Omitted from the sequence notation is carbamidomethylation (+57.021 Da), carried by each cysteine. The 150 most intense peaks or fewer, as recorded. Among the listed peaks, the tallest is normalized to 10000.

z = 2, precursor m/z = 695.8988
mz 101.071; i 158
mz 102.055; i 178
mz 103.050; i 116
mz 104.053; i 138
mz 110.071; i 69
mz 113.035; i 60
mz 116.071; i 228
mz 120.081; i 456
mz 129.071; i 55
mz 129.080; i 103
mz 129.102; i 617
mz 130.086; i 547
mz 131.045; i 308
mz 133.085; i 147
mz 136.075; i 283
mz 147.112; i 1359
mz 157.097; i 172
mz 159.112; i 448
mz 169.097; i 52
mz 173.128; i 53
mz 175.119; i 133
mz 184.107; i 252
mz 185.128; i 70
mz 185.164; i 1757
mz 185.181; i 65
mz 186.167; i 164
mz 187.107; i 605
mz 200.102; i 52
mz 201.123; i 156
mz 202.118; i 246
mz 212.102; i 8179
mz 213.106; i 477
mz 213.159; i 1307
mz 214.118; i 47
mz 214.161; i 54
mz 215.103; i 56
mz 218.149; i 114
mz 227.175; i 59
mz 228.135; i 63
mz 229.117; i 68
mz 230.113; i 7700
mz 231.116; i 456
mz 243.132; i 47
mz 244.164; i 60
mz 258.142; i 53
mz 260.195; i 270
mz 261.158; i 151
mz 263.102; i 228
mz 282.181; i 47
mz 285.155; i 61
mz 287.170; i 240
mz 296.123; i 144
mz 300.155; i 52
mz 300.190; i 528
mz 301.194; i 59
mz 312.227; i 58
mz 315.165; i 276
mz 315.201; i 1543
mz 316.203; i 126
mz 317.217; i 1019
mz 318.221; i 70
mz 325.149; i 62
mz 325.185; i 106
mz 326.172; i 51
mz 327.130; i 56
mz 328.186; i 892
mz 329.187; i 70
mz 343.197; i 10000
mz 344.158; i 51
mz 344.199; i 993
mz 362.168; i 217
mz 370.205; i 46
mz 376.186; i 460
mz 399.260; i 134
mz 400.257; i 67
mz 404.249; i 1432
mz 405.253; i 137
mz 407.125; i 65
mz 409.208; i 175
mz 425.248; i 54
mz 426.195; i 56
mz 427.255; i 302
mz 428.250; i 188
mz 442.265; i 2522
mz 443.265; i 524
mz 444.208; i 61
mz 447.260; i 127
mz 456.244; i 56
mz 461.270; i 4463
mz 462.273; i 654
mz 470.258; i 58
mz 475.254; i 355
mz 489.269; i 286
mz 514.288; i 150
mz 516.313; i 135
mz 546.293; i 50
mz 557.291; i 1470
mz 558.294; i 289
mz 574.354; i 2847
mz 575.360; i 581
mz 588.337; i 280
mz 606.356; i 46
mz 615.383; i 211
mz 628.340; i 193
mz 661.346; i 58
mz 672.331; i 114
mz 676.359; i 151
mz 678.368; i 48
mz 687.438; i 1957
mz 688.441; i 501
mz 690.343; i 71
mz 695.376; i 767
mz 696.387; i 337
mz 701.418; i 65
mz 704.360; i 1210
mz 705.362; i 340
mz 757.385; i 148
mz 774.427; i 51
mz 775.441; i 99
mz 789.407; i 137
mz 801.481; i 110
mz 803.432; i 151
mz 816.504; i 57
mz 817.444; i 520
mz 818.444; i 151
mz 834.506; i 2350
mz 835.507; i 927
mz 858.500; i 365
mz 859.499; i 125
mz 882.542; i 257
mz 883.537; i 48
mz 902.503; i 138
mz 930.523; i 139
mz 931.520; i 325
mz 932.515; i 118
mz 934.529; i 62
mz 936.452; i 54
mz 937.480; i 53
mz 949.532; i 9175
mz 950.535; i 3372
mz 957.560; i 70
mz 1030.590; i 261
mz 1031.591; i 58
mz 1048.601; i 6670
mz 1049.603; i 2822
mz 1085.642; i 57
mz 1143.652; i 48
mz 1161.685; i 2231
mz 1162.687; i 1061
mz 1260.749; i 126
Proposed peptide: (carb)-SVLVDFLIGSGLK
How sure: 99%
Mods: carbamylation on the N-terminus
Molecular formula: C64H107N15O19
Monoisotopic mass: 1389.7868 Da
Mass error: -2.7 ppm
Matched intensity: 90%
From protein: Inositol-3-phosphate synthase 1 (ISYNA1, Q9NPH2)
Organism: Homo sapiens
Stretches of unproven order: none
What each peak is: 103.050 a1, 120.081 imm(F), 129.102 y1-H2O, 130.086 y1-NH3, 131.045 b1, 147.112 y1, 185.164 internal VL-CO, 186.167 internal VL-CO M+1, 187.107 internal VD-CO, 202.118 a2, 212.102 b2-H2O, 213.106 b2-H2O M+1, 213.159 internal VL, 214.161 internal VL M+1, 215.103 internal VD, 227.175 internal LI, 230.113 b2, 231.116 b2 M+1, 258.142 internal IGS, 260.195 y2, 261.158 internal FL, 263.102 internal DF, 300.190 y3-NH3, 301.194 y3-NH3 M+1, 312.227 internal VLV, 315.165 internal IGSG, 315.201 a3, 316.203 a3 M+1, 317.217 y3, 318.221 y3 M+1, 325.185 b3-H2O, 328.186 internal LVD, 329.187 internal LVD M+1, 343.197 b3, 344.199 b3 M+1, 362.168 internal VDF, 376.186 internal DFL, 404.249 y4, 405.253 y4 M+1, 427.255 internal VLVD, 442.265 b4, 443.265 b4 M+1, 461.270 y5, 462.273 y5 M+1, 475.254 internal LVDF, 489.269 internal DFLI, 557.291 b5, 558.294 b5 M+1, 574.354 y6, 575.360 y6 M+1, 687.438 y7, 688.441 y7 M+1, 704.360 b6, 705.362 b6 M+1, 817.444 b7, 818.444 b7 M+1, 834.506 y8, 835.507 y8 M+1, 930.523 b8, 931.520 y9-H2O, 932.515 y9-H2O M+1, 949.532 y9, 950.535 y9 M+1, 1030.590 y10-H2O, 1031.591 y10-H2O M+1, 1048.601 y10, 1049.603 y10 M+1, 1161.685 y11, 1162.687 y11 M+1, 1260.749 y12

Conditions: Sample from Homo sapiens. Experimental condition: material: cell line; strain: 59M. Peptides were produced with trypsin as the protease. The technique used to fragment the peptides was HCD.